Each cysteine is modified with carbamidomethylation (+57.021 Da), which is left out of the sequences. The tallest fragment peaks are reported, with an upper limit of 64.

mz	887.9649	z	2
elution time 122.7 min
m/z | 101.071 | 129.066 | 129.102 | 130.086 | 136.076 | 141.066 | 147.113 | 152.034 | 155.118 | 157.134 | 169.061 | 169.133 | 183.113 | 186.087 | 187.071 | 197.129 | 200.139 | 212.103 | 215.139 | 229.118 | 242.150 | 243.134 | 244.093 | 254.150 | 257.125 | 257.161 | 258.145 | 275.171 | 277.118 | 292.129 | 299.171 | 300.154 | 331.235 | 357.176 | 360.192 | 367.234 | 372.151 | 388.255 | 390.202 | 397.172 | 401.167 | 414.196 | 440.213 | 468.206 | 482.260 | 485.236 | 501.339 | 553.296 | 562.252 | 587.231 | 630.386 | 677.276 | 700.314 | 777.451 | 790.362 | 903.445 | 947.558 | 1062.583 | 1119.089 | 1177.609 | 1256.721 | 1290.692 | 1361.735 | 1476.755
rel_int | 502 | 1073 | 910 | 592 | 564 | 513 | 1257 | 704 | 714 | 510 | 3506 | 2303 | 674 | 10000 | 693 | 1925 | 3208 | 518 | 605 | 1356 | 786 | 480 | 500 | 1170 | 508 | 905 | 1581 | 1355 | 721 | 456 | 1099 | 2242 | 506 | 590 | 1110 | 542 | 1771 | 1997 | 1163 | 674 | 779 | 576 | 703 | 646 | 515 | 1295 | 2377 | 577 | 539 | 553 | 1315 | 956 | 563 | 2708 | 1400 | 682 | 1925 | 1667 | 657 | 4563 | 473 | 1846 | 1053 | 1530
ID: GQIDAIDDGIFELLQK - 0.99
Modifications: none
Elemental formula: C79H127N19O27
Bond coverage: 13 of 15
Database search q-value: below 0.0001
Protein match: Bifunctional chorismate mutase/prephenate dehydratase (pheA, A0AAI8MLF3)
Location: 10-25
Observed mass: 1773.915 Da
Residues the ladder does not order: G1-Q2, G9-I10
Ion assignments: {"Imm-Q": 101.071, "y1-18": 129.102, "y1-17": 130.086, "y1": 147.113, "b2-17": 169.061, "b2": 186.087, "int(DA)": 187.071, "int(EL-28)": 215.139, "int(ID)": 229.118, "int(QI)": 242.150, "int(EL)": 243.134, "y2-18": 257.161, "y2-17": 258.145, "y2": 275.171, "int(FE)": 277.118, "b3": 299.171, "int(IDA)": 300.154, "int(QID)": 357.176, "y3": 388.255, "int(IFE)": 390.202, "b4-17": 397.172, "int(IDDG)": 401.167, "b4": 414.196, "b5-17": 468.206, "b5": 485.236, "y4": 501.339, "y5": 630.386, "y6": 777.451, "y8": 947.558, "y9": 1062.583, "y10": 1177.609, "y11": 1290.692, "y12": 1361.735, "y13": 1476.755}

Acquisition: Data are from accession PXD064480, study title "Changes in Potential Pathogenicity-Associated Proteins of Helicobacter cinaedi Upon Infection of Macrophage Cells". The sample under study is from Helicobacter cinaedi CCUG 18818 = ATCC BAA-847. Proteome of Helicobacter cinaedi strain BAA-847 was profiled under standard culture conditions and after 24 h infection of M1-type macrophages derived from donor blood, to find proteins linked to pathogenicity and foam cell formation. Recorded for this sample: strain: ATCC BAA-847. Digest: trypsin. For these measurements the instrument was Q Exactive HF.